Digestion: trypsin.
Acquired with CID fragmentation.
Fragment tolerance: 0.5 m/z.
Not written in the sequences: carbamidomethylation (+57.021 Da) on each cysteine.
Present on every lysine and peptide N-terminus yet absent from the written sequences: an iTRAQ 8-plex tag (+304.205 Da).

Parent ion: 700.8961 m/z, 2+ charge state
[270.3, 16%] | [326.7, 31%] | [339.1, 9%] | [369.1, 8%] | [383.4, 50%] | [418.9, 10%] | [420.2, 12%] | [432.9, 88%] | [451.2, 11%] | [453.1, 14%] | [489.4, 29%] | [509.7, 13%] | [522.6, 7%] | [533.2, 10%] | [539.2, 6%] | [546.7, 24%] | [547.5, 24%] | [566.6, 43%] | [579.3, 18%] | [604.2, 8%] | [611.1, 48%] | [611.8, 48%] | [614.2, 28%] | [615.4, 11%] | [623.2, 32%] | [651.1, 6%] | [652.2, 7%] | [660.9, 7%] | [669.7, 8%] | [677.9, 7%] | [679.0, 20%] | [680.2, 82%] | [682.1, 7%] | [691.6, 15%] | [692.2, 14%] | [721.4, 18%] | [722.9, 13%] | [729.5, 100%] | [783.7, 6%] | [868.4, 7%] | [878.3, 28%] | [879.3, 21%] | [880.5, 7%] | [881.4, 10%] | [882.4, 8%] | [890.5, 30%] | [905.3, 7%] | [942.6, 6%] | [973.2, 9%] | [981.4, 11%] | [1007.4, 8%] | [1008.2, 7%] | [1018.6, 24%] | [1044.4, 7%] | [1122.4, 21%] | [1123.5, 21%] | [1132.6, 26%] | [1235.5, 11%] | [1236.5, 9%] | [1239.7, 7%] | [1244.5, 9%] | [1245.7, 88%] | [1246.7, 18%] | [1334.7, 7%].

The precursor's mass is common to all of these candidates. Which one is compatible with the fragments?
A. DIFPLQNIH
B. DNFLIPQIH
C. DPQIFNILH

Chosen: A (DIFPLQNIH). Match counts for b and y ions: 11 for A, 4 for B and 5 for C.

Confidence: 99%
Fragment assignments: 383.4 y3+; 420.2 b1+; 533.2 b2+; 680.2 b3+; 721.4 y6+; 868.4 y7+; 890.5 b5+; 981.4 y8+; 1018.6 b6+; 1132.6 b7+; 1245.7 b8+; 1246.7 b8+ M+1